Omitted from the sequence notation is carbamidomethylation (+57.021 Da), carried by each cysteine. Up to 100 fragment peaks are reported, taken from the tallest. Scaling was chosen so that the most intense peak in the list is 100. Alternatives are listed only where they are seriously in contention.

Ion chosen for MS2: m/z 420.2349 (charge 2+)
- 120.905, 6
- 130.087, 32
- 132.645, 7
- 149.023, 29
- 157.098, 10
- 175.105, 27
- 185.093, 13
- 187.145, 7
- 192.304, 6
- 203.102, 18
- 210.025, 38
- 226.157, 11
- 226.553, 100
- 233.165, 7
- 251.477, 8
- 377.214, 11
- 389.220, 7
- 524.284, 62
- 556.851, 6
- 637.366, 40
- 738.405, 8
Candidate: TTIFTTR
Match confidence: confident
Modifications: none; Chemical formula: C37H62N10O12; Intensity explained: 38%; Taxon: Fervidobacterium gondwanense
Peak assignments: a2 175.105 | b2-H2O 185.093 | b2 203.102 | y3 377.214 | y4 524.284 | y5 637.366

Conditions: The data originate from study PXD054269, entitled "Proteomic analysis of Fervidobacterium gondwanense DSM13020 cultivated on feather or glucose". Sample origin: Fervidobacterium gondwanense DSM 13020. The sample: strain: DSM 13020; genome: CP126501. The proteins underwent trypsin digestion. Recorded on Orbitrap Exploris 480.